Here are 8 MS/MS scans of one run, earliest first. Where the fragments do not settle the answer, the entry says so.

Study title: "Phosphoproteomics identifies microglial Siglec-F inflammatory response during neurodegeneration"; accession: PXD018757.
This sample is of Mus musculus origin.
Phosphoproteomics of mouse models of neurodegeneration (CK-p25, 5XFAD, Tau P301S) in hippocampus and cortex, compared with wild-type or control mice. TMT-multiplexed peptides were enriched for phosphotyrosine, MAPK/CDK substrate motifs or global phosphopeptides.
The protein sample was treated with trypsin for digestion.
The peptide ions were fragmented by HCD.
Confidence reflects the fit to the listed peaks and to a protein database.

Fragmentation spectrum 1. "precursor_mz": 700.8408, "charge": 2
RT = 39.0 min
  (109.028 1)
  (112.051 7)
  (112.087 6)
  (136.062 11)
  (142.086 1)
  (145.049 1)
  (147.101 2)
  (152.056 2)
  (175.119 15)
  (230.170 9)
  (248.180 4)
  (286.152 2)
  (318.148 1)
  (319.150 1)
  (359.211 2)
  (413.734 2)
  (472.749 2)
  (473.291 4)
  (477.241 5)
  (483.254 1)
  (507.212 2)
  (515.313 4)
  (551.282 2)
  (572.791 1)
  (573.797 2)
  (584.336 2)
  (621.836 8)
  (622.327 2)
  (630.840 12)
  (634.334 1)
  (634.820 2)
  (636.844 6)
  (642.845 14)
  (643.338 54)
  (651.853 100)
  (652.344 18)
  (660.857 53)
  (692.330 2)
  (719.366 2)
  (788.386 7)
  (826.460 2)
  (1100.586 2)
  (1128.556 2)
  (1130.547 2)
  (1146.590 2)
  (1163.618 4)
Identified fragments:
* 175.119 = y1
* 477.241 = y4
* 719.366 = y6
* 359.211 = b1
* 515.313 = b2
* 286.152 = y2-NH3
* 788.386 = y7-H3PO4
* 472.749 = y8-H3PO4++
* 584.336 = b3-H3PO4
* 826.460 = b5-H3PO4
* 413.734 = b5-H3PO4++
* 651.853 = precursor-H3PO4++
* 692.330 = precursor-NH3++
* 112.087 = Imm-R-NH3
* 230.170 = tag ion
Rank 1: [+229.1629]-ERS[+79.9663]LESSQR
Match probability: 0.99
Modified residues: a TMT 6/10/11-plex tag on the N-terminus and phosphorylation on S3 | Precursor mass error: +0.8 ppm | Backbone bonds with an ion: 5 of 8 | Protein: Disks large-associated protein 1 (Dlgap1, Q9D415) | Protein's organism: Mus musculus

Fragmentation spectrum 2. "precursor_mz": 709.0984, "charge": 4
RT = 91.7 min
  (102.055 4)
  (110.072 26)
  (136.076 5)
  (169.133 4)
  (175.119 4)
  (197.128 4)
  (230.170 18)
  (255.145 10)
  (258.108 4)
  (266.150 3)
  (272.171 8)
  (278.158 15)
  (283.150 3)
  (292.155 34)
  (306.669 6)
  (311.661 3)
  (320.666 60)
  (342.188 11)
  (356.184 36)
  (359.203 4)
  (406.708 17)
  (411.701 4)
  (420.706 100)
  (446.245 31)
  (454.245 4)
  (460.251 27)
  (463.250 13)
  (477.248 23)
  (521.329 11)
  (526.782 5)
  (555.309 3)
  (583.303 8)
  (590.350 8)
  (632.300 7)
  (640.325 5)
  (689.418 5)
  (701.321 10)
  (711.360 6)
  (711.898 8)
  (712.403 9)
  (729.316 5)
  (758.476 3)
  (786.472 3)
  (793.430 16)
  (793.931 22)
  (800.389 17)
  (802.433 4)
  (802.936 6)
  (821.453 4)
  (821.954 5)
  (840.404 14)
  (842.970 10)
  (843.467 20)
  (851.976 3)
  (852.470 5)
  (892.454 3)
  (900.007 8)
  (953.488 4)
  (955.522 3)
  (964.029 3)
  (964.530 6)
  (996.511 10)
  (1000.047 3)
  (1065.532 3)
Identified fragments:
* 175.119 = y1
* 272.171 = y2
* 359.203 = y3
* 460.251 = y4
* 632.300 = y6
* 446.245 = b2
* 583.303 = b3
* 292.155 = b3++
* 640.325 = b4
* 320.666 = b4++
* 711.360 = b5
* 356.184 = b5++
* 840.404 = b6
* 420.706 = b6++
* 953.488 = b7
* 477.248 = b7++
* 526.782 = b8++
* 255.145 = y2-NH3
* 701.321 = y7-H3PO4
* 800.389 = y8-H3PO4
* 996.511 = y10-H3PO4
* 283.150 = b3-H2O++
* 311.661 = b4-H2O++
* 411.701 = b6-H2O++
* 821.453 = b11-H3PO4++
* 555.309 = a3
* 169.133 = internal-PV-CO
* 197.128 = internal-PV
* 258.108 = internal-GAE
* 521.329 = internal-YK[+229.1629]
* 102.055 = Imm-E
* 110.072 = Imm-H
* 136.076 = Imm-Y
* 230.170 = tag ion
* 821.954 = b11-H3PO4++ isotope
Rank 1: [+229.1629]-TDHGAEIVYK[+229.1629]S[+79.9663]PVVS[+79.9663]GDTSPR
Match probability: 0.95
Modified residues: a TMT 6/10/11-plex tag on the N-terminus, a TMT 6/10/11-plex tag on K10, phosphorylation on S11 and phosphorylation on S15 | Precursor mass error: +5.0 ppm | Backbone bonds with an ion: 12 of 20 | Protein: Microtubule-associated protein tau (Mapt, P10637) | Protein's organism: Mus musculus

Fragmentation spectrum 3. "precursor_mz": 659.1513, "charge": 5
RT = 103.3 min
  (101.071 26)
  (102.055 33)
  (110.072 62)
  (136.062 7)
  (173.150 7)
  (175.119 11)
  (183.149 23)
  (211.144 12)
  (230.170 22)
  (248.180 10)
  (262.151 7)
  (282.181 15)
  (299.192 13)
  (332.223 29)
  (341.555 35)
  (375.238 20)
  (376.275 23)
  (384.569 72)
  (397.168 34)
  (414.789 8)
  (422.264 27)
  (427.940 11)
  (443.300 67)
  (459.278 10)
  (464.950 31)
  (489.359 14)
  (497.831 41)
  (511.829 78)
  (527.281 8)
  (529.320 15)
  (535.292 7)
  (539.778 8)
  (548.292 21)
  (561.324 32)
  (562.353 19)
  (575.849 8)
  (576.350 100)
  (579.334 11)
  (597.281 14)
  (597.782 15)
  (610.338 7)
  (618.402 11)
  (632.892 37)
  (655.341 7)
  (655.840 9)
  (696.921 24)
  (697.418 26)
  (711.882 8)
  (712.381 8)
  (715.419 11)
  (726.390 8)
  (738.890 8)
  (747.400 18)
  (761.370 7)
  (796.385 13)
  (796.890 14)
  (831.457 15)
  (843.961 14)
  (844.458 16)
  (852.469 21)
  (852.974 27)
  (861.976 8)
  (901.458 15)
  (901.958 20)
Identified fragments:
* 175.119 = y1
* 262.151 = y2
* 414.789 = b4++
* 443.300 = b5++
* 511.829 = b6++
* 341.555 = b6+++
* 576.350 = b7++
* 384.569 = b7+++
* 632.892 = b8++
* 422.264 = b8+++
* 696.921 = b9++
* 464.950 = b9+++
* 597.281 = y10-H3PO4++
* 796.385 = y14-H3PO4++
* 901.458 = y16-H3PO4++
* 183.149 = internal-PL-CO
* 211.144 = internal-PL
* 282.181 = internal-PLA
* 101.071 = Imm-Q
* 102.055 = Imm-E
* 110.072 = Imm-H
* 230.170 = tag ion
* 597.782 = y10-H3PO4++ isotope
* 697.418 = b9++ isotope
* 796.890 = y14-H3PO4++ isotope
* 901.958 = y16-H3PO4++ isotope
Rank 1: [+229.1629]-K[+229.1629]VAAGHELQPLAIVDQRPSS[+79.9663]RAS[+79.9663]SR
Match probability: 0.30
Other possibilities: [+229.1629]-K[+229.1629]VAAGHELQPLAIVDQRPS[+79.9663]S[+79.9663]RASSR (0.25); [+229.1629]-K[+229.1629]VAAGHELQPLAIVDQRPS[+79.9663]SRAS[+79.9663]SR (0.25); anything else (0.20)
Localization is not certain.

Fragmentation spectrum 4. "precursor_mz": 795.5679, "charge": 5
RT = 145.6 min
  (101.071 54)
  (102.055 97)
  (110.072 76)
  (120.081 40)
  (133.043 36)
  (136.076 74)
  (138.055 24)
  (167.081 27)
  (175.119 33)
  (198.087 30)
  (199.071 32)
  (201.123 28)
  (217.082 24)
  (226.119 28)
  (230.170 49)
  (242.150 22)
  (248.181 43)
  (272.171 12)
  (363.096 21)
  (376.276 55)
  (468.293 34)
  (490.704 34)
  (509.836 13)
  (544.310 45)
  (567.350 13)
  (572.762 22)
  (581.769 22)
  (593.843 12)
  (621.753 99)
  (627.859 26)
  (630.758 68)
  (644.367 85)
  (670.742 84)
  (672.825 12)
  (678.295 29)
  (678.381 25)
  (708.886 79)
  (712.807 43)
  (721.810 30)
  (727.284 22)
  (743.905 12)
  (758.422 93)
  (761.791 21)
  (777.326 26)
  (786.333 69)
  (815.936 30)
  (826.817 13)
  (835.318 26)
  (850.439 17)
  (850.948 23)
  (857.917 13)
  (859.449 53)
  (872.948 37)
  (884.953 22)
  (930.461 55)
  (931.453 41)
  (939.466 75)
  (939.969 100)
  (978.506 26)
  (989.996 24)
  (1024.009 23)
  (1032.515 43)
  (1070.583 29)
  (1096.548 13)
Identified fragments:
* 175.119 = y1
* 272.171 = y2
* 468.293 = y4
* 544.310 = y9++
* 593.843 = y10++
* 644.367 = y11++
* 708.886 = y12++
* 758.422 = y13++
* 815.936 = y14++
* 859.449 = y15++
* 939.466 = y16++
* 1032.515 = y18++
* 1096.548 = y19++
* 670.742 = b9++
* 727.284 = b10++
* 835.318 = b12++
* 1070.583 = y9-NH3
* 850.439 = y15-H2O++
* 930.461 = y16-H2O++
* 1024.009 = y18-NH3++
* 490.704 = b7-H3PO4++
* 621.753 = b9-H3PO4++
* 678.295 = b10-H3PO4++
* 721.810 = b11-H3PO4++
* 761.791 = b11-H2O++
* 786.333 = b12-H3PO4++
* 199.071 = internal-SE-H2O
* 201.123 = internal-IS
* 217.082 = internal-SE
* 226.119 = internal-PQ
* 242.150 = internal-IQ
* 363.096 = internal-C[+57.0215]SD
* 101.071 = Imm-Q
* 102.055 = Imm-E
* 110.072 = Imm-H
* 120.081 = Imm-F
* 133.043 = Imm-C(cam)
* 230.170 = tag ion
* 850.948 = y15-H2O++ isotope
* 939.969 = y16++ isotope
Rank 1: [+229.1629]-RGS[+79.9663]DAS[+79.9663]DFDISEIQSVC[+57.0215]SDVETVPQTHRPVPR
Match probability: 0.98
Modified residues: a TMT 6/10/11-plex tag on the N-terminus, phosphorylation on S3, phosphorylation on S6 and carbamidomethylation on C17 | Precursor mass error: +2.9 ppm | Backbone bonds with an ion: 16 of 31 | Protein: Dystonin (Dst, Q91ZU6) | Protein's organism: Mus musculus

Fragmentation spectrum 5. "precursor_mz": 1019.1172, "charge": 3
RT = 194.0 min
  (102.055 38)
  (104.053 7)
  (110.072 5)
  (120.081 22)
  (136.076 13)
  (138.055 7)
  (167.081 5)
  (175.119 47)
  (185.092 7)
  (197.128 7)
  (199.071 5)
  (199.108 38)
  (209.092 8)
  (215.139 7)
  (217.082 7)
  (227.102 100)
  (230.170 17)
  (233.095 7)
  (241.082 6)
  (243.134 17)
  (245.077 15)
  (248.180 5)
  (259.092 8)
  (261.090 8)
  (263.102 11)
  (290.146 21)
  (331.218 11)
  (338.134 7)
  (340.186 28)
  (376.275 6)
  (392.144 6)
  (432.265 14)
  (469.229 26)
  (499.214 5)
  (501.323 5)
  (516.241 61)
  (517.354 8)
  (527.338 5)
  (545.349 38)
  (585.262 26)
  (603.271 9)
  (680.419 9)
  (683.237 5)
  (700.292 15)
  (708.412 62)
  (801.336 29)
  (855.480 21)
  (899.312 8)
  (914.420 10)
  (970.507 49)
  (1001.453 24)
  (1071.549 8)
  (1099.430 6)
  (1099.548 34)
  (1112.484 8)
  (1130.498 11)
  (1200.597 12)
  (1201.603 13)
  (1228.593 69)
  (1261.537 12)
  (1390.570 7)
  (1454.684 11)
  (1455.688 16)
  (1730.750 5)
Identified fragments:
* 175.119 = y1
* 290.146 = y2
* 516.241 = y4
* 683.237 = y5
* 899.312 = y7
* 1099.430 = y9
* 331.218 = b1
* 432.265 = b2
* 545.349 = b3
* 708.412 = b4
* 855.480 = b5
* 970.507 = b6
* 1099.548 = b7
* 1228.593 = b8
* 1454.684 = b10
* 499.214 = y4-NH3
* 585.262 = y5-H3PO4
* 700.292 = y6-H3PO4
* 914.420 = y8-H3PO4
* 1001.453 = y9-H3PO4
* 1130.498 = y10-H3PO4
* 1261.537 = y11-H3PO4
* 1390.570 = y12-H3PO4
* 527.338 = b3-H2O
* 517.354 = a3
* 680.419 = a4
* 1071.549 = a7
* 1200.597 = a8
* 197.128 = internal-TL-H2O
* 199.071 = internal-ES-H2O
* 199.108 = internal-EP-CO
* 209.092 = internal-EP-H2O
* 215.139 = internal-TL
* 217.082 = internal-ES
* 227.102 = internal-EP
* 233.095 = internal-EM-CO
* 241.082 = internal-EE-H2O
* 243.134 = internal-EL
* 245.077 = internal-DE
* 259.092 = internal-EE
* 261.090 = internal-EM
* 263.102 = internal-FD
* 340.186 = internal-PEL
* 392.144 = internal-FDE
* 469.229 = internal-EPEL
* 102.055 = Imm-E
* 104.053 = Imm-M
* 120.081 = Imm-F
* 136.076 = Imm-Y
* 230.170 = tag ion
* 1201.603 = a8 isotope
* 1455.688 = b10 isotope
Rank 1: [+229.1629]-TTLYFDEEPELEMESLTDS[+79.9663]PEDR
Match probability: 0.99
Modified residues: a TMT 6/10/11-plex tag on the N-terminus and phosphorylation on S19 | Precursor mass error: +5.0 ppm | Backbone bonds with an ion: 15 of 22 | Protein: Protein piccolo (Pclo, Q9QYX7) | Protein's organism: Mus musculus

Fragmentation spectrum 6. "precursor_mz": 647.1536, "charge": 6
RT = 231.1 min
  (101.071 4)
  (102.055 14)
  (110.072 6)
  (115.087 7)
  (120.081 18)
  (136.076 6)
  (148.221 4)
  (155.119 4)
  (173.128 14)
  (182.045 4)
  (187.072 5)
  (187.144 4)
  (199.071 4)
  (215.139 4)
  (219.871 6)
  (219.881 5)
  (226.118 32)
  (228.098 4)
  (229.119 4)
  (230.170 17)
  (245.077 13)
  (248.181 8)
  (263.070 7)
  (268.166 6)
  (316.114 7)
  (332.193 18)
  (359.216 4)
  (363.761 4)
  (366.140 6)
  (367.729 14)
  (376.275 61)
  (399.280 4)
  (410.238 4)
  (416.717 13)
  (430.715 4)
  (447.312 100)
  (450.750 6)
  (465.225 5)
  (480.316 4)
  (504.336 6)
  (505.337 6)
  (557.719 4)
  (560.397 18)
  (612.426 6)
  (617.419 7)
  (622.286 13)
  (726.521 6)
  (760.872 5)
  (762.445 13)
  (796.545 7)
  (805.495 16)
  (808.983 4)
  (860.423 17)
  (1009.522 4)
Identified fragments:
* 376.275 = y1
* 447.312 = y2
* 560.397 = y3
* 805.495 = y6
* 480.316 = b2
* 860.423 = b5
* 430.715 = b5++
* 332.193 = b4-H3PO4++
* 762.445 = b5-H3PO4
* 465.225 = b6-H2O++
* 187.072 = internal-AD
* 187.144 = internal-TL-CO
* 215.139 = internal-TL
* 226.118 = internal-PQ
* 229.119 = internal-ID
* 245.077 = internal-DE
* 263.070 = internal-DM[+15.9949]
* 316.114 = internal-ADE
* 410.238 = internal-PQLA
* 101.071 = Imm-Q
* 102.055 = Imm-E
* 110.072 = Imm-H
* 230.170 = tag ion
Rank 1: [+229.1629]-HLS[+79.9663]NVSSTGSIDM[+15.9949]VDS[+79.9663]PQLATLADEVSASLAK[+229.1629]
Match probability: 0.25
Other possibilities: [+229.1629]-HLS[+79.9663]NVS[+79.9663]STGSIDM[+15.9949]VDSPQLATLADEVSASLAK[+229.1629] (0.20); [+229.1629]-HLS[+79.9663]NVSS[+79.9663]TGSIDM[+15.9949]VDSPQLATLADEVSASLAK[+229.1629] (0.05); anything else (0.50)
Localization is not certain.

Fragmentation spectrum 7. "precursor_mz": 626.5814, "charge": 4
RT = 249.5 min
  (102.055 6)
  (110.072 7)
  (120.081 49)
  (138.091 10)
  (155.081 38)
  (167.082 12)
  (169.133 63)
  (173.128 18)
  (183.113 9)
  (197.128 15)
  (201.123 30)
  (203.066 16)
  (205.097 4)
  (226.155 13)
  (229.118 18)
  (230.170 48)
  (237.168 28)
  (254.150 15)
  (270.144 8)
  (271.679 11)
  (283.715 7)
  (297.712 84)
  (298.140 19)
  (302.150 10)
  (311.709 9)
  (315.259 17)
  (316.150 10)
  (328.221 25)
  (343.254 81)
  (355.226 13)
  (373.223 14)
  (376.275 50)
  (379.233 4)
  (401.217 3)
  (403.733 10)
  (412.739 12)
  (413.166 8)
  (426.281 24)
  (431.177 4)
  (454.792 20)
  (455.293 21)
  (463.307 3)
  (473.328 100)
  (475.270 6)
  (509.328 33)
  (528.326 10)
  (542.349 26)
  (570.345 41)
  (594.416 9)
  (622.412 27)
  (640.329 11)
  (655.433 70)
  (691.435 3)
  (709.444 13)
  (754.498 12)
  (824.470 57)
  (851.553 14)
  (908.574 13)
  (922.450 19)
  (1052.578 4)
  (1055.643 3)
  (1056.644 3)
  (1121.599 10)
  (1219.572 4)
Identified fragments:
* 376.275 = y1
* 473.328 = y2
* 237.168 = y2++
* 640.329 = y3
* 475.270 = y6++
* 343.254 = b1
* 922.450 = b6
* 542.349 = y3-H3PO4
* 271.679 = y3-H3PO4++
* 655.433 = y4-H3PO4
* 328.221 = y4-H3PO4++
* 754.498 = y5-H3PO4
* 851.553 = y6-H3PO4
* 426.281 = y6-H3PO4++
* 908.574 = y7-H3PO4
* 454.792 = y7-H3PO4++
* 1055.643 = y8-H3PO4
* 528.326 = y8-H3PO4++
* 509.328 = b3-H3PO4
* 622.412 = b4-H3PO4
* 709.444 = b5-H3PO4
* 824.470 = b6-H3PO4
* 1052.578 = b8-H3PO4
* 1219.572 = b9-H2O
* 315.259 = a1
* 155.081 = internal-GP
* 169.133 = internal-PV-CO
* 173.128 = internal-IS-CO
* 183.113 = internal-IS-H2O
* 197.128 = internal-PV
* 201.123 = internal-IS
* 203.066 = internal-SD
* 205.097 = internal-FG
* 229.118 = internal-DL
* 254.150 = internal-GPV
* 298.140 = internal-ISD-H2O
* 302.150 = internal-FGP
* 316.150 = internal-ISD
* 401.217 = internal-FGPV
* 431.177 = internal-SDLD
* 120.081 = Imm-F
* 230.170 = tag ion
* 455.293 = y7-H3PO4++ isotope
* 1056.644 = y8-H3PO4 isotope
Rank 1: [+229.1629]-LPS[+79.9663]ISDLDSIFGPVLS[+79.9663]PK[+229.1629]
Match probability: 0.98
Modified residues: a TMT 6/10/11-plex tag on the N-terminus, phosphorylation on S3, phosphorylation on S16 and a TMT 6/10/11-plex tag on K18 | Precursor mass error: +5.4 ppm | Backbone bonds with an ion: 6 of 17 | Protein: SH3-containing GRB2-like protein 3-interacting protein 1 (Sgip1, Q8VD37) | Protein's organism: Mus musculus

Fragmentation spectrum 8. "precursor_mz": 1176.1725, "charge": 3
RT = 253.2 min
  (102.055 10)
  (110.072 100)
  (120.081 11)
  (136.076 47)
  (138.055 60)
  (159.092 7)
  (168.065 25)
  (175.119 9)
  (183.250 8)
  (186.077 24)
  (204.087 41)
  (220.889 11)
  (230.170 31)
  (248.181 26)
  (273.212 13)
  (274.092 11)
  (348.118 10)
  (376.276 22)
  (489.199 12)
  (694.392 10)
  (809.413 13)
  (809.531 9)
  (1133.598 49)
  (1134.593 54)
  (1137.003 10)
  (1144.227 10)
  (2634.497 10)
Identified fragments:
* 175.119 = y1
* 694.392 = y6
* 809.413 = y7
* 1133.598 = y10
* 1137.003 = y20-NH3++
* 489.199 = b4-H3PO4
* 102.055 = Imm-E
* 110.072 = Imm-H
* 120.081 = Imm-F
* 136.076 = Imm-Y
* 159.092 = Imm-W
* 1134.593 = y10 isotope
Rank 1: [+42.0106]-VDYS[+79.9663]VWDHIEVSDDEDETHPNIDTASLFR
Match probability: 0.35
Other possibilities: [+42.0106]-VDYSVWDHIEVS[+79.9663]DDEDETHPNIDTASLFR (0.10); [+42.0106]-VDYSVWDHIEVSDDEDET[+79.9663]HPNIDTASLFR (0.10); anything else (0.45)
Localization is not certain.